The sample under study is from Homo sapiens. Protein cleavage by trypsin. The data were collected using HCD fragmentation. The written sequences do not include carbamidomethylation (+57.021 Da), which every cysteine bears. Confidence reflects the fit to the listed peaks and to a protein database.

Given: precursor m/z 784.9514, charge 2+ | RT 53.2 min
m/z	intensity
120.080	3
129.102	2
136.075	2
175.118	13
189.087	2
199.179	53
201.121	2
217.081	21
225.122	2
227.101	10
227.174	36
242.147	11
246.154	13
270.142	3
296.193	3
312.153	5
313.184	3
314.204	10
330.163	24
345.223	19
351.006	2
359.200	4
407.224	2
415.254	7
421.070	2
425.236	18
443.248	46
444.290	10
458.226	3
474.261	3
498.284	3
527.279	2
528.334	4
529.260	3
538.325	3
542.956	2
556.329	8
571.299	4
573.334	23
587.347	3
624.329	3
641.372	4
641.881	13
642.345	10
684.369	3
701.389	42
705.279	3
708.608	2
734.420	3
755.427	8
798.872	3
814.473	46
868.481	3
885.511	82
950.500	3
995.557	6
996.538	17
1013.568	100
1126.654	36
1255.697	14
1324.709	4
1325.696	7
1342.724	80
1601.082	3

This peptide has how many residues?
14 residues in total.

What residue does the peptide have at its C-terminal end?
R, arginine.

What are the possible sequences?
IISEIQALQEVVAR (secure, 99%)

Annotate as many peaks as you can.
175.118: y(1); 189.087: int. SE-CO; 199.179: a(2); 201.121: int. IS; 217.081: int. SE; 227.174: b(2); 242.147: int. IQ; 246.154: y(2); 296.193: b(3)-H2O; 312.153: int. ISE-H2O; 313.184: int. IQA; 314.204: b(3); 330.163: int. ISE; 345.223: y(3); 415.254: a(4); 425.236: b(4)-H2O; 443.248: b(4); 444.290: y(4); 498.284: y(9)-H2O^2+; 528.334: a(5); 538.325: b(5)-H2O; 556.329: b(5); 573.334: y(5); 684.369: y(6)-NH3; 701.389: y(6); 755.427: b(7); 814.473: y(7); 868.481: y(8)-NH3; 885.511: y(8); 995.557: y(9)-H2O; 996.538: y(9)-NH3; 1013.568: y(9); 1126.654: y(10); 1255.697: y(11); 1324.709: y(12)-H2O; 1325.696: y(12)-NH3; 1342.724: y(12)